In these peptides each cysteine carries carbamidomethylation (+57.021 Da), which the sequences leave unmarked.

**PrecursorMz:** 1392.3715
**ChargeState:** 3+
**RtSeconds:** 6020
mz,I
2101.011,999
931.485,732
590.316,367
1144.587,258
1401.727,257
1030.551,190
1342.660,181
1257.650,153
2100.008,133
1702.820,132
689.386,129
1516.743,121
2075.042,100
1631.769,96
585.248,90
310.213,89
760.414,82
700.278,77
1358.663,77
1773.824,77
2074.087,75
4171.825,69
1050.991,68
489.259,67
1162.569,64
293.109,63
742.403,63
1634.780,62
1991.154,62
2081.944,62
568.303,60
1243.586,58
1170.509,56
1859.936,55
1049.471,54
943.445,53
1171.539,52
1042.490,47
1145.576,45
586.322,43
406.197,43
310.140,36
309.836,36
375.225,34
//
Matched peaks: 375.225: y3; 489.259: y4; 590.316: y5; 689.386: y6; 760.414: y7; 931.485: y9; 1030.551: y10; 1144.587: y11; 1257.650: y12; 1401.727: y14; 1516.743: y15; 1631.769: y16; 1702.820: y17; 1773.824: y18; 2101.011: y21; 1050.991: y21^2; 586.322: b6; 742.403: b8; 1243.586: b12; 1342.660: b13; 1634.780: b15; 2075.042: b19; 943.445: y19-17^2; 1042.490: y21-17^2; 568.303: b6-18; 406.197: int(YEL); 585.248: int(PTEAAD)
Candidates:
  LASQSVGVDEKEVYELLTIPTEAADDGSLNVGNAVTNDLK: strong
Modified residues: none
Formula: C179H292N46O68
Calculated mass: 4174.0805 Da
Matched intensity: 81%
Backbone bonds with an ion: 20 of 39
Measured neutral mass: 4174.093 Da
Stretches of unproven order: L1-V6, G7-V8, D9-E12, Y14-E15, L16-I19, P20-E22, G27-S28, G32-N33, D38-K40

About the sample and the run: Species of origin: Sordaria macrospora. For digestion, trypsin was used.